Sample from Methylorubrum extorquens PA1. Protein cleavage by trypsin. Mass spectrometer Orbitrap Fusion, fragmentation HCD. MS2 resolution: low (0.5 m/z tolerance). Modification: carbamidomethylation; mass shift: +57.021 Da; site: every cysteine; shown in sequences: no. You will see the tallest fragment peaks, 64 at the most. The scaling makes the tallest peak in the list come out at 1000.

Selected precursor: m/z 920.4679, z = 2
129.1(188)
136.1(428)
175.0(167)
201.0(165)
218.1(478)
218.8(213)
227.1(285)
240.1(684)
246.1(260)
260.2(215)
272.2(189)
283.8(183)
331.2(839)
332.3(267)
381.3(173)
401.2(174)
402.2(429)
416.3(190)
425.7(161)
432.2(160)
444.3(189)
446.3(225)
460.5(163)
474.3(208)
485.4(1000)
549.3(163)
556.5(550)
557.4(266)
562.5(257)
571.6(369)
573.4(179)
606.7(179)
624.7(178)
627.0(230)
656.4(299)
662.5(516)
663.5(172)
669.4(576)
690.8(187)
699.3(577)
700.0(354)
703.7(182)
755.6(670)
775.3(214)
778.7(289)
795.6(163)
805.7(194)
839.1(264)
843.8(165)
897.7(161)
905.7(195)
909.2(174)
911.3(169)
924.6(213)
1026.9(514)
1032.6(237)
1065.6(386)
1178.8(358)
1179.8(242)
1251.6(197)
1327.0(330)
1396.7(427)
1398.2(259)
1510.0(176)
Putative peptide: GCLIAFLCQSQTWKK (very high)
Modified residues: only the fixed ones
Molecular formula: C82H130N22O22S2
Theoretical neutral mass: 1838.9171 Da
Backbone bonds with an ion: 7 of 14
Precursor neutral mass: 1838.921 Da
Order taken from the database: G1-C2, A5-F6, Q9-Q11, T12-K15
Peak identities: y4 at 562.5, y7 at 905.7, y8 at 1065.6, y9 at 1178.8, y11 at 1396.7, y11²⁺ at 699.3, y12 at 1510.0, y12²⁺ at 755.6, b2 at 218.1, b3 at 331.2, b4 at 444.3, b6 at 662.5, b7 at 775.3, a4 at 416.3, b6 M+1 at 663.5, y9 M+1 at 1179.8